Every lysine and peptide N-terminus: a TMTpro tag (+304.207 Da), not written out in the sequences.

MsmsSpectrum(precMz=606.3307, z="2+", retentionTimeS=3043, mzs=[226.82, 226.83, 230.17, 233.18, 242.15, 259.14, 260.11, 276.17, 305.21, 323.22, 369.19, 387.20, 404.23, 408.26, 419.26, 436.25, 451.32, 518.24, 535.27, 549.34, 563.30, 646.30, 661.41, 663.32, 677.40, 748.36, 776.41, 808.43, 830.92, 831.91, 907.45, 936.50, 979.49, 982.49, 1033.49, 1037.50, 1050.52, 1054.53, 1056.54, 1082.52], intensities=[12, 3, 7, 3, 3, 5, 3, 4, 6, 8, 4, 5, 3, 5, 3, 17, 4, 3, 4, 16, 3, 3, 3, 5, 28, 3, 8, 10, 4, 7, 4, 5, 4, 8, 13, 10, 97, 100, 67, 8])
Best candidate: MIQMQTR (firm, 99%)
Mods: only the fixed ones
Molecular formula: C44[13C]7H91N13[15N]2O14S2
Calculated mass: 1210.6487 Da
Error: -1.5 ppm
Matched intensity: 25%
Neutral mass: 1210.647 Da
Order not shown by the fragments: T6-R7
Ion assignments:
* 276.17 = y2
* 404.23 = y3
* 535.27 = y4
* 663.32 = y5
* 776.41 = y6
* 436.25 = b1
* 549.34 = b2
* 677.40 = b3
* 808.43 = b4
* 936.50 = b5
* 259.14 = y2-NH3
* 387.20 = y3-NH3
* 518.24 = y4-NH3
* 646.30 = y5-NH3
* 408.26 = a1
* 305.21 = cleaved tag

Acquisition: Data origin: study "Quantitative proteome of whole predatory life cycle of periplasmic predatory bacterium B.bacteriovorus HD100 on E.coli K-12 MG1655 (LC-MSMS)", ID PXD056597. The sample was prepared from Bdellovibrio bacteriovorus HD100. Experimental condition: strain: HD100 and K-12 MG1655; material: cell pellet; genotype: wild type; medium: Ca/HEPES buffer. The proteins were cleaved with trypsin. Spectra were acquired on Orbitrap Fusion Lumos.